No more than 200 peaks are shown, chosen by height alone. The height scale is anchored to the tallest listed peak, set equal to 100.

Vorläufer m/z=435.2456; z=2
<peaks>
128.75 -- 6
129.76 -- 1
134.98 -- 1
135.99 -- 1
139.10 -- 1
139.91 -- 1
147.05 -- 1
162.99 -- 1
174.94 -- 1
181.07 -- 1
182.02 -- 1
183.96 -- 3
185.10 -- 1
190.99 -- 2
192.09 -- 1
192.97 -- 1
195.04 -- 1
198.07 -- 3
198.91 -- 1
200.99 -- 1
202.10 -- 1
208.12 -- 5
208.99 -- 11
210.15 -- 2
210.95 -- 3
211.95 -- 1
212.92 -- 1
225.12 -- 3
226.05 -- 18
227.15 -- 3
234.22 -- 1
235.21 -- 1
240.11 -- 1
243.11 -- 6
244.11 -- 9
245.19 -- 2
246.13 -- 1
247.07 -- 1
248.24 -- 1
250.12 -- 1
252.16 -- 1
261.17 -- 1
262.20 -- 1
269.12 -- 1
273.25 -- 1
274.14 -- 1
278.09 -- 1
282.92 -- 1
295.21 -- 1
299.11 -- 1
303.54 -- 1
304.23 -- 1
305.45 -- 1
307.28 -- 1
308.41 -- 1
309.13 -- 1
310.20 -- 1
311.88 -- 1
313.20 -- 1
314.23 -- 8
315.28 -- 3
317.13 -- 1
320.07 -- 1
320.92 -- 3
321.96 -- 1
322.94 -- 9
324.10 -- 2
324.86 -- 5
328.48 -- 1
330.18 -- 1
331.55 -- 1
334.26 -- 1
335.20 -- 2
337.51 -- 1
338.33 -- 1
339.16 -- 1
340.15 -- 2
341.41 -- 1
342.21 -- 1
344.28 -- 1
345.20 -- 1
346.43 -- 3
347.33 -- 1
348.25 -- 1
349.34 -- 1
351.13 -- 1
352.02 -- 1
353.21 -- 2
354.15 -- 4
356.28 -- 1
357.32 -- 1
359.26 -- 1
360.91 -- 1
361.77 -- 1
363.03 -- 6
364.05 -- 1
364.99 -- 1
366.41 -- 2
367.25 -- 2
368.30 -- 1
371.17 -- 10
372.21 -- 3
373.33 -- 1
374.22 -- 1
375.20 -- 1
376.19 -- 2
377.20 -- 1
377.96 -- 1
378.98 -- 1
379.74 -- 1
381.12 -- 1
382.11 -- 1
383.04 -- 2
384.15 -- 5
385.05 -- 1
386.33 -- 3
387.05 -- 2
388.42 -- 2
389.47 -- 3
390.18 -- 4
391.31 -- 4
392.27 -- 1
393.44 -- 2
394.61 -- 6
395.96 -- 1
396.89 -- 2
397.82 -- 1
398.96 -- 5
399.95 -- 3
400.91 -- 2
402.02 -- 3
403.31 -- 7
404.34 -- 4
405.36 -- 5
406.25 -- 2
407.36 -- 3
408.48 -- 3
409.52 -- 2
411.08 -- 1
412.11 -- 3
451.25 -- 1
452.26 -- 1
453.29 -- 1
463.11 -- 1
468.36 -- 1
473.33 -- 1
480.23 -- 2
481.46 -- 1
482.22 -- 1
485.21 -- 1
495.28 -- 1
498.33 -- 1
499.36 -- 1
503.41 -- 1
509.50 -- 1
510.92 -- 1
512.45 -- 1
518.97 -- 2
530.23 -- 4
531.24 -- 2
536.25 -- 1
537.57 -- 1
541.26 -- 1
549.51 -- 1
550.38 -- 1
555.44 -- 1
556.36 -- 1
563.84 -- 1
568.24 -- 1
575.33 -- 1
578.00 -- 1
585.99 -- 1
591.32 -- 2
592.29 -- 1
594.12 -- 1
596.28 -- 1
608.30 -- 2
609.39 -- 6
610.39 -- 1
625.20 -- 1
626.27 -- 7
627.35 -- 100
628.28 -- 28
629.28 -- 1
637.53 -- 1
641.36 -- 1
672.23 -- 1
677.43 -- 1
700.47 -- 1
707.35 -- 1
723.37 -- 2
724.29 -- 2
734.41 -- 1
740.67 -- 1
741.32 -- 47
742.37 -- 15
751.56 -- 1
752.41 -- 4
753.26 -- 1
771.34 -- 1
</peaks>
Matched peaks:
m/z 244.11: y2
m/z 530.23: y6
m/z 627.35: y7
m/z 314.23: y7^2+
m/z 741.32: y8
m/z 371.17: y8^2+
m/z 243.11: b2
m/z 626.27: b7
m/z 384.15: y4-H2O
m/z 724.29: y8-NH3
m/z 225.12: b2-H2O
m/z 226.05: b2-NH3
m/z 608.30: b7-H2O
m/z 385.05: y4-H2O iso1
m/z 531.24: y6 iso1
m/z 628.28: y7 iso1
m/z 742.37: y8 iso1
Best candidate: KNPGASAPK
Probability: 99%
Mods: none
Chemical formula: C37H64N12O12
Calculated monoisotopic mass: 868.4767 Da
Precursor mass error: -0.0 ppm
Share of listed intensity explained: 48%
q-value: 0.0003
Protein: Flagellum targeting protein kharon1 (TCDM_03483, V5B3K7)
Position in protein: 300-308
Organism: Trypanosoma cruzi
Residues the ladder does not order: G4-A7, P8-K9

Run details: The sample comes from Trypanosoma cruzi Dm28c. The study looks for protein interactors of the mRNA export factors TcSub2 and TceIF4AIII in Trypanosoma cruzi, to find new parts of the trypanosome mRNA maturation and export machinery. Each bait purification is paired with a wild-type control purification. Sample details: strain: Dm28c; genotype: wild type. Proteins were subjected to digestion with trypsin. The instrument used was LTQ Orbitrap XL ETD. Fragment m/z values are accurate only to about 0.5.